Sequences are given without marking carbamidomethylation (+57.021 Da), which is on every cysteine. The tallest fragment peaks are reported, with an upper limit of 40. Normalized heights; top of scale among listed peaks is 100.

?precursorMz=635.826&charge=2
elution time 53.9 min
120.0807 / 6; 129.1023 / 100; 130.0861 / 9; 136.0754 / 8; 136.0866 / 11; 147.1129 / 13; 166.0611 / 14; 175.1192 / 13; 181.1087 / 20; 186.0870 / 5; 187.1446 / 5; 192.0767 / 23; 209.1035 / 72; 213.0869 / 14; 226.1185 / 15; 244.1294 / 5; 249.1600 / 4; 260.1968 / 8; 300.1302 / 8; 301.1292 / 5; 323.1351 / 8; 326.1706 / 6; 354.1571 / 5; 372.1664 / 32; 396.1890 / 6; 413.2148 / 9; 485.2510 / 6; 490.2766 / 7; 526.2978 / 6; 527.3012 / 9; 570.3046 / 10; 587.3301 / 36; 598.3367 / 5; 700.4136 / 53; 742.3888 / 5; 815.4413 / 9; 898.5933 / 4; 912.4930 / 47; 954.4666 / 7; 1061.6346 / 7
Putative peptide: DDKPDLPPFAR
Reliability: 0.99
Other candidates: nothing close
Peak assignments:
- Imm-F, 120.0807
- y1, 175.1192
- internal PDL, 326.1706
- internal PPFA, 413.2148
- y4, 490.2766
- y5-NH3, 570.3046
- y5, 587.3301
- y6, 700.4136
- y7, 815.4413
- y8, 912.4930

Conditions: Cleaved with trypsin. Measured on Q Exactive.